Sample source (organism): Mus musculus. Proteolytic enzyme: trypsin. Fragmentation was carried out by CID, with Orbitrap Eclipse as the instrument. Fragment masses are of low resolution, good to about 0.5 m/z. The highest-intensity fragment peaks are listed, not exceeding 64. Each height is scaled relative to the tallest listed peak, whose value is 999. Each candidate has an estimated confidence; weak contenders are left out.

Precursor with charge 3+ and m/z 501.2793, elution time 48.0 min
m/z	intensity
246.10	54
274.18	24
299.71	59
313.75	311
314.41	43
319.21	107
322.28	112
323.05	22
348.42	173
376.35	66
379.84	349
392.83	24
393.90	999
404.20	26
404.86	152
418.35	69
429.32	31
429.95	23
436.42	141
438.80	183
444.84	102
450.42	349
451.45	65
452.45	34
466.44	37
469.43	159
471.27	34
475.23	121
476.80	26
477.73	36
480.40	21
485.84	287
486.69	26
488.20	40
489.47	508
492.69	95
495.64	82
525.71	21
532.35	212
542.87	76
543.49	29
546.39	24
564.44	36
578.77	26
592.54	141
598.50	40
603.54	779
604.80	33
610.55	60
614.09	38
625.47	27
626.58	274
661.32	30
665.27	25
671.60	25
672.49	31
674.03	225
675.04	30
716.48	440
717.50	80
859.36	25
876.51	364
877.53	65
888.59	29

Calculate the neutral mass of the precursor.
In daltons, 1500.816, from (m/z − 1.00728) × 3.

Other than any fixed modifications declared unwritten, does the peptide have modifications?
Yes. Modification(s): a TMTpro tag on the N-terminus and carbamidomethylation on C4.

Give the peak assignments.
y3 at 319.21; y4 at 418.35; y5 at 532.35; y6 at 603.54; y7 at 716.48; y8 at 876.51; y8++ at 438.80; b1 at 376.35; b2 at 489.47; b3 at 626.58; b3++ at 313.75; b4++ at 393.90; b5++ at 450.42; b6++ at 485.84; b7++ at 542.87; b8++ at 592.54; a3 at 598.50; precursor-H2O+++ at 495.64; y7 13C at 717.50; y8 13C at 877.53

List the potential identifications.
[TMTpro]-ALHC[Carbamidomethyl]IANVGSR [almost certain, 99%]